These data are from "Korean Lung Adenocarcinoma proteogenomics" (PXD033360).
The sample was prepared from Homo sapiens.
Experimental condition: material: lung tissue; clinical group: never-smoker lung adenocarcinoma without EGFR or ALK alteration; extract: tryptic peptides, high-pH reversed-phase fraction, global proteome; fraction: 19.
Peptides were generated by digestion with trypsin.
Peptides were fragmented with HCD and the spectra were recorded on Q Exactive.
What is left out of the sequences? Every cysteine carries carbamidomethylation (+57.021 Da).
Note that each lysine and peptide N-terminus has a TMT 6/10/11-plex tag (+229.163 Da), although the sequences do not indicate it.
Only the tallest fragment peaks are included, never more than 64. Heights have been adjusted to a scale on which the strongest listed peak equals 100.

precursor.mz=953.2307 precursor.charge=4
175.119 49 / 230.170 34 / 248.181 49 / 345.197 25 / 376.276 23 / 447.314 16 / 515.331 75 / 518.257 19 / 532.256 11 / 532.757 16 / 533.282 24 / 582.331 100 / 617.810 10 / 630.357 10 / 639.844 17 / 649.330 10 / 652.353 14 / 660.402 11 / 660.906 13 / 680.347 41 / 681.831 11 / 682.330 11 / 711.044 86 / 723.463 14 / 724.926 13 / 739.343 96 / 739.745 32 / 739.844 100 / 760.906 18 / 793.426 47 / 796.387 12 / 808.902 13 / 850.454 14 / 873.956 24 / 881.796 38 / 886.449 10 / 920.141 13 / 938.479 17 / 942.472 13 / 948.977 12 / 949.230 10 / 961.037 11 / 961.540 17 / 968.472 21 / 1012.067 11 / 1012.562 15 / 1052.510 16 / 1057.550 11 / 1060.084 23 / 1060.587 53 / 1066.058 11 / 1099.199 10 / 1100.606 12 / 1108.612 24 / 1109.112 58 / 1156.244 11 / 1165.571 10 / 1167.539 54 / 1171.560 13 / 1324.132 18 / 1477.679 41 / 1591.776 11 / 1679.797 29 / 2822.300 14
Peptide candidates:
* DTSFLGSDDIGNIDVREPELEDLTRYDVGAIR, 99%
PTMs: only the fixed ones; Chemical formula: C161[13C]4H262N43[15N]O59; Theoretical neutral mass: 3808.8958 Da; Precursor error: -0.6 ppm; Backbone bonds with an ion: 16 of 31; Species: Homo sapiens; Residues whose order the peaks leave open: T2-S3, S7-D8, I10-D14, V15-R16, P18-E19, L20-E21, L23-Y26, V28-I31
Assigned peaks: 175.12 = y1, 230.17 = whole tag, 345.20 = b1, 515.33 = y5, 533.28 = b3, 582.33 = y10²⁺, 630.36 = y6, 639.84 = y11²⁺, 652.35 = a4, 680.35 = b4, 711.04 = y18³⁺, 760.91 = y13²⁺, 793.43 = b5, 850.45 = b6, 873.96 = y15²⁺, 881.80 = y23³⁺, 920.14 = y24³⁺, 938.48 = y16²⁺, 948.98 = precursor-NH3⁴⁺, 949.23 = precursor-NH3⁴⁺+i, 1052.51 = b8, 1057.55 = y18-NH3²⁺, 1066.06 = y18²⁺, 1099.20 = b27³⁺, 1167.54 = b9, 1324.13 = b22²⁺, 1679.80 = b14